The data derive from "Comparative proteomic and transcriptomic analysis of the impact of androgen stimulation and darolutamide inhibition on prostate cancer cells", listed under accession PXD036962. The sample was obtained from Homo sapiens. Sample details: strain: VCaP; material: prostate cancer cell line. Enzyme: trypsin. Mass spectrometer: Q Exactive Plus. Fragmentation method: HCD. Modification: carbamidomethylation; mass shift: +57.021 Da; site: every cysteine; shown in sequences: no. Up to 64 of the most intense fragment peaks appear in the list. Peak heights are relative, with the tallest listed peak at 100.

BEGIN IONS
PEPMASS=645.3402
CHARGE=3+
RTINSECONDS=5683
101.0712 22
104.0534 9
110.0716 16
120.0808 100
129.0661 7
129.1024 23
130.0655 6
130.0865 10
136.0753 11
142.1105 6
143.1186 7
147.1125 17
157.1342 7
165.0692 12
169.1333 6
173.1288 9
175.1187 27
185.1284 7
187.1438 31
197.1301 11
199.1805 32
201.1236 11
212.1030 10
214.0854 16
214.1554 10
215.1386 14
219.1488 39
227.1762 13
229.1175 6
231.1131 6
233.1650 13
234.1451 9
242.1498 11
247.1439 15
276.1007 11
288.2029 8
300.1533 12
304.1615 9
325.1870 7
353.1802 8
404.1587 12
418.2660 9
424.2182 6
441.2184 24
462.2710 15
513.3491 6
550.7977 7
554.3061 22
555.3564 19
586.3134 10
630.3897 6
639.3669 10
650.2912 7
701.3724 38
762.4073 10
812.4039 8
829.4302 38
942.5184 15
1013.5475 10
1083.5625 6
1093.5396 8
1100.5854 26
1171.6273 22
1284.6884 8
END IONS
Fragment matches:
imm(F): 120.0808
a2: 219.1488
y6: 829.4302
y5: 701.3724
y1: 175.1187
y9: 1100.5854
y3: 441.2184
y4: 554.3061
imm(Q): 101.0712
y10: 1171.6273
imm(H): 110.0716
b2: 247.1439
y7: 942.5184
int. M[Oxidation]QQ: 404.1587
int. M[Oxidation]Q: 276.1007
int. QL: 242.1498
int. QL-CO: 214.1554
y10++: 586.3134
y8: 1013.5475
y13-NH3++: 762.4073
y2: 304.1615
imm(M): 104.0534
y6-NH3: 812.4039
y11: 1284.6884
int. LA: 185.1284
int. LA-CO: 157.1342
y9++: 550.7977
b5: 650.2912
y9-NH3: 1083.5625
Putative peptide: VFM[Oxidation]QQLASALQFLHER [near certain]
Modifications: oxidation on M3 | Monoisotopic mass: 1932.9880 Da | Share of listed intensity explained: 58% | Cleavages seen: 12 of 15 | Source protein: Serine/threonine-protein kinase ULK3 (ULK3, Q6PHR2) | Position in protein: 116-131 | Precursor neutral mass: 1932.999 Da | Stretches of unproven order: V1-F2, M3-Q5